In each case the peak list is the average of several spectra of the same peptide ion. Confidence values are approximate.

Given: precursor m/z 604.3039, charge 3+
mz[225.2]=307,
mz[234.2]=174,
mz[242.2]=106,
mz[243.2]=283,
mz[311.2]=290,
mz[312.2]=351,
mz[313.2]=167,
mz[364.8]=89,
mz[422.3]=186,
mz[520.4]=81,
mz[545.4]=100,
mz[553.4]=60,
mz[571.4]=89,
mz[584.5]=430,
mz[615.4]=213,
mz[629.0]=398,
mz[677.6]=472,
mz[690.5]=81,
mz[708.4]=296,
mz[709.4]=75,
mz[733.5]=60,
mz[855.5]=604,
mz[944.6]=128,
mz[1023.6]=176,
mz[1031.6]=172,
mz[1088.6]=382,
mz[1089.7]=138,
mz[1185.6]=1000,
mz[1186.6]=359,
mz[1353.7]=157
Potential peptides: {"ELSQPAPGSTDLHFPSK": 0.99}
Chemical formula: C80H123N21O27
Bonds covered: 11 of 16
Order not shown by the fragments: E1-L2, S3-Q4, H13-P15, S16-K17
Peaks accounted for:
mz[225.2]=307 [b2-H2O],
mz[234.2]=174 [y2],
mz[242.2]=106 [?],
mz[243.2]=283 [b2],
mz[311.2]=290 [?],
mz[312.2]=351 [b3-H2O],
mz[313.2]=167 [?],
mz[364.8]=89 [y6^2],
mz[422.3]=186 [y7^2],
mz[520.4]=81 [?],
mz[545.4]=100 [?],
mz[553.4]=60 [?],
mz[571.4]=89 [?],
mz[584.5]=430 [y11-H2O^2],
mz[615.4]=213 [y5],
mz[629.0]=398 [y12^2],
mz[677.6]=472 [y13^2],
mz[690.5]=81 [?],
mz[708.4]=296 [?],
mz[709.4]=75 [?],
mz[733.5]=60 [?],
mz[855.5]=604 [?],
mz[944.6]=128 [y8],
mz[1023.6]=176 [?],
mz[1031.6]=172 [y9],
mz[1088.6]=382 [y10],
mz[1089.7]=138 [y10 13C],
mz[1185.6]=1000 [y11],
mz[1186.6]=359 [y11 13C],
mz[1353.7]=157 [y13]

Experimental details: Sample from Zea mays. Fragmentation mode: HCD. Low-resolution MS/MS; allow 0.5 m/z on fragment masses.